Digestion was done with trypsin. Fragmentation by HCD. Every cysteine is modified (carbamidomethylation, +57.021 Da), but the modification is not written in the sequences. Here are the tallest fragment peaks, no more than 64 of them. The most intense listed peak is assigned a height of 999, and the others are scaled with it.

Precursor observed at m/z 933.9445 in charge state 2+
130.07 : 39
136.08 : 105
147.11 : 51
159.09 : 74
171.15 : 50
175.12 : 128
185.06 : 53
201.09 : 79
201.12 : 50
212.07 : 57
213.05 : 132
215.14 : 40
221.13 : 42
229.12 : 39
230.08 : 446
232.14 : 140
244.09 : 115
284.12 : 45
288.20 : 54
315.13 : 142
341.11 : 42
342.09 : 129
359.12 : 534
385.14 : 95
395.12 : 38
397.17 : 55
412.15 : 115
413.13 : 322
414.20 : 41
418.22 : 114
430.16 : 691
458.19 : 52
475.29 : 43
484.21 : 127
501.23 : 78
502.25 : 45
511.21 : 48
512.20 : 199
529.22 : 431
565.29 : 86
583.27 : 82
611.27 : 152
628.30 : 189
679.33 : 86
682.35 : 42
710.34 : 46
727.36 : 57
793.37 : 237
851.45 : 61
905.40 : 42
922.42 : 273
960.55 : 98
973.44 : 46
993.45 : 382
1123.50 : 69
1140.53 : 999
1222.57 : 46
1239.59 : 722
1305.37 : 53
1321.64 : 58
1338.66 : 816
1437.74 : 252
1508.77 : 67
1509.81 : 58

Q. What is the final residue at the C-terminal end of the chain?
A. Arginine, symbol R.

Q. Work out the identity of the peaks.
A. 175.12 -> y1 | 232.14 -> y2 | 418.22 -> y3 | 565.29 -> y4 | 679.33 -> y5 | 793.37 -> y6 | 922.42 -> y7 | 993.45 -> y8 | 1140.53 -> y9 | 1239.59 -> y10 | 1338.66 -> y11 | 1437.74 -> y12 | 1508.77 -> y13 | 230.08 -> b2 | 359.12 -> b3 | 430.16 -> b4 | 529.22 -> b5 | 628.30 -> b6 | 727.36 -> b7 | 905.40 -> y7-17 | 1123.50 -> y9-17 | 1222.57 -> y10-17 | 1321.64 -> y11-17 | 212.07 -> b2-18 | 213.05 -> b2-17 | 341.11 -> b3-18 | 342.09 -> b3-17 | 412.15 -> b4-18 | 413.13 -> b4-17 | 511.21 -> b5-18 | 512.20 -> b5-17 | 611.27 -> b6-17 | 710.34 -> b7-17 | 501.23 -> a5 | 201.09 -> int(EA) | 244.09 -> int(NE) | 315.13 -> int(NEA) | 414.20 -> int(NEAV) | 159.09 -> imm(W)

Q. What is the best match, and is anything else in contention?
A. DNEAVVVFAENNFWGR
Confidence: confident
Other possibilities: n/a